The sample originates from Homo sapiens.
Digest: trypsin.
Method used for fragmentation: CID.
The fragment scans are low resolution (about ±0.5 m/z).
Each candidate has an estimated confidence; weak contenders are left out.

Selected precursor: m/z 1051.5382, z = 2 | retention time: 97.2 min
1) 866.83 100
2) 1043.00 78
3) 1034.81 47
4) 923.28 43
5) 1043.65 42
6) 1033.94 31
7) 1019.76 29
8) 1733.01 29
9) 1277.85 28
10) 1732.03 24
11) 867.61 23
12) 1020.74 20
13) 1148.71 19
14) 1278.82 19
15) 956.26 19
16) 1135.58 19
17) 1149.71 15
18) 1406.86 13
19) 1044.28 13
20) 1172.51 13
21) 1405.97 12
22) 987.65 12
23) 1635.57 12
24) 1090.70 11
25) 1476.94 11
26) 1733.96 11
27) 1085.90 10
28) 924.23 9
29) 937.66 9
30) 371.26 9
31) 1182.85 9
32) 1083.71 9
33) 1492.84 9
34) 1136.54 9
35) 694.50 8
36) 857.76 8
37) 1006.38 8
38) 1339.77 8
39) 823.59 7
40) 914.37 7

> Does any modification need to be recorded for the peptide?
Yes. Mods: carbamidomethylation on C1.

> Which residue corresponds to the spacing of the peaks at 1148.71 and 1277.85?
Difference 129.14, in line with glutamate (E) (residue mass 129.04).

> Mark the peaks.
- 694.50: y6
- 823.59: y7
- 1019.76: y9
- 1148.71: y10
- 1277.85: y11
- 1405.97: y12
- 1476.94: y13
- 1732.03: y16
- 866.83: y16++
- 923.28: y17++
- 371.26: b3
- 1083.71: b10
- 857.76: y16-H2O++
- 914.37: y17-H2O++
- 937.66: b9-NH3
- 1043.00: prec-H2O++
- 1020.74: y9 13C
- 1149.71: y10 13C
- 1278.82: y11 13C
- 1406.86: y12 13C
- 1733.01: y16 13C

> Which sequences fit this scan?
C[Carbamidomethyl]PLPGTAKEEPVEALTFSR (0.99)